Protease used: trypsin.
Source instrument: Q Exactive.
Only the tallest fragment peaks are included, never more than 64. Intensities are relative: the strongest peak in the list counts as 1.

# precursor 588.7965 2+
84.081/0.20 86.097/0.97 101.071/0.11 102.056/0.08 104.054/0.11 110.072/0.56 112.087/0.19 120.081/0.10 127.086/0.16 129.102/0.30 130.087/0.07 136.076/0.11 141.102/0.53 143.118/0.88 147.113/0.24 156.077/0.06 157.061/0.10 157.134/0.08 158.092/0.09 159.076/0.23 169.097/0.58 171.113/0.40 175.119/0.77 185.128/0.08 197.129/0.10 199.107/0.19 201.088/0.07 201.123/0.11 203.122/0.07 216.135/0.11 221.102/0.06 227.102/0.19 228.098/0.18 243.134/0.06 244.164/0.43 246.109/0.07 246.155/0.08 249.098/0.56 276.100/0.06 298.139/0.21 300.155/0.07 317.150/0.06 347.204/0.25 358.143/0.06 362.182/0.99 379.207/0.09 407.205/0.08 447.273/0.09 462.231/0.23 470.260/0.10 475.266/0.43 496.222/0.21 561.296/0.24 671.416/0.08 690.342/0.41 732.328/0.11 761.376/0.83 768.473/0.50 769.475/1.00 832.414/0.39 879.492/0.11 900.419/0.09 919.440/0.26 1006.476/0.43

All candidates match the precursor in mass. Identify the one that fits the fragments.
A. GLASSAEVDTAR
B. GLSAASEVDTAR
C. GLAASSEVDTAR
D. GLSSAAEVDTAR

Select D (GLSSAAEVDTAR).

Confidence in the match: 99%
What each peak is: 86.10 -> imm L/I; 102.06 -> imm E; 112.09 -> imm R-NH3; 143.12 -> a(2); 158.09 -> y(1)-NH3; 171.11 -> b(2); 175.12 -> y(1); 228.10 -> int SSA-H2O; 246.11 -> int SSA; 246.16 -> y(2); 300.16 -> int AEV; 347.20 -> y(3); 462.23 -> y(4); 561.30 -> y(5); 690.34 -> y(6); 761.38 -> y(7); 832.41 -> y(8); 919.44 -> y(9); 1006.48 -> y(10)